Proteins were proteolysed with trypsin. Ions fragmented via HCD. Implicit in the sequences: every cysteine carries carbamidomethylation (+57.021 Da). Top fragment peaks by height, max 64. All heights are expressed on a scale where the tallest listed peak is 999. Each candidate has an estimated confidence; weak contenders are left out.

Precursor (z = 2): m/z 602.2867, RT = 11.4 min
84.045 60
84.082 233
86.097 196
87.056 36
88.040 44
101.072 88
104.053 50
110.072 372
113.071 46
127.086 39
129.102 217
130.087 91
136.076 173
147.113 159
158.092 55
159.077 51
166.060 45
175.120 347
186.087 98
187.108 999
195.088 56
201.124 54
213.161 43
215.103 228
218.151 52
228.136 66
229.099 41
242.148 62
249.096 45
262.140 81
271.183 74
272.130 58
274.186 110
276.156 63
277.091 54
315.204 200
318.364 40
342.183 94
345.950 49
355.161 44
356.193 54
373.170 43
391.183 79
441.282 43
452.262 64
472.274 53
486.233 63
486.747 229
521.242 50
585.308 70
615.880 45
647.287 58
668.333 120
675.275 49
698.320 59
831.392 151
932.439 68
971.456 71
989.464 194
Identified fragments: 147.11 y1, 218.15 y2, 315.20 y3, 452.26 y4, 668.33 y6, 831.39 y7, 932.44 y8, 989.46 y9, 215.10 b2, 373.17 b4, 129.10 y1-H2O, 130.09 y1-NH3, 201.12 y2-NH3, 971.46 y9-H2O, 486.23 y9-H2O²⁺, 355.16 b4-H2O, 88.04 a1, 187.11 a2, 159.08 GT internal, 84.05 immonium E-H2O, 84.08 immonium K-NH3, 110.07 immonium H, 136.08 immonium Y
Peptide: DVGTYSEHPAK (99%)
Modified residues: none | Elemental formula: C52H78N14O19 | Mass error: +1.7 ppm | Intensity explained: 58% | Bonds covered: 8 of 10 | Observed mass: 1202.559 Da | Cleavage: one end was not made by the enzyme